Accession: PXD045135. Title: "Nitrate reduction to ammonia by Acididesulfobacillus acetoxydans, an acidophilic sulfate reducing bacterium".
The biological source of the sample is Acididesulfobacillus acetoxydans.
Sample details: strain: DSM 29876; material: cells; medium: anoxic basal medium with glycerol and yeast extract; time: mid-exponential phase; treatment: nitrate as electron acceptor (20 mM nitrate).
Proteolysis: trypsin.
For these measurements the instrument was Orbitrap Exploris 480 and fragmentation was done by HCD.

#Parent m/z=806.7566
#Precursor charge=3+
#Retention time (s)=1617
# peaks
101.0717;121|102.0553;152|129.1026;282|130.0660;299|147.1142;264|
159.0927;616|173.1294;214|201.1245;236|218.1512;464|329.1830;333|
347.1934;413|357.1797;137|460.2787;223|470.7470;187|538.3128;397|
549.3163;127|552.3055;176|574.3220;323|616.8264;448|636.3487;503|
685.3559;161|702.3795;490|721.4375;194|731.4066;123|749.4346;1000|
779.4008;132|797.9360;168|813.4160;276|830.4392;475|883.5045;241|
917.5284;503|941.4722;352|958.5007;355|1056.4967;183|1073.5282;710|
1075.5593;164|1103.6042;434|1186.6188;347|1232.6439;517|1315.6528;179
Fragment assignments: 147.1142 is y1 +K; 218.1512 is y2 +A; 347.1934 is y3 +E; 460.2787 is y4 +I; 574.3220 is y5 +N; 702.3795 is y6 +Q; 830.4392 is y7 +Q; 958.5007 is y8 +Q; 1073.5282 is y9 +D; 1186.6188 is y10 +L; 1315.6528 is y11 +E; 201.1245 is b2 +LS; 636.3487 is b6; 749.4346 is b7 +L; 917.5284 is b9 +PA; 1103.6042 is b10 +W; 552.3055 is b10^2; 1232.6439 is b11 +E; 616.8264 is b11^2; 129.1026 is y1-18; 329.1830 is y3-18; 685.3559 is y6-17; 813.4160 is y7-17; 941.4722 is y8-17; 470.7470 is y8-18^2; 1056.4967 is y9-17; 173.1294 is a2; 721.4375 is a7; 357.1797 is int LDQ; 101.0717 is imm Q; 102.0553 is imm E; 159.0927 is imm W
Ranking:
  LSGIQHLPAWELDQQQNIEAK - confident
PTMs: none
Chemical formula: C107H168N30O34
Bonds covered: 15 of 20
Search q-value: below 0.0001
Stretches of unproven order: L1-S2, G3-H6, P8-A9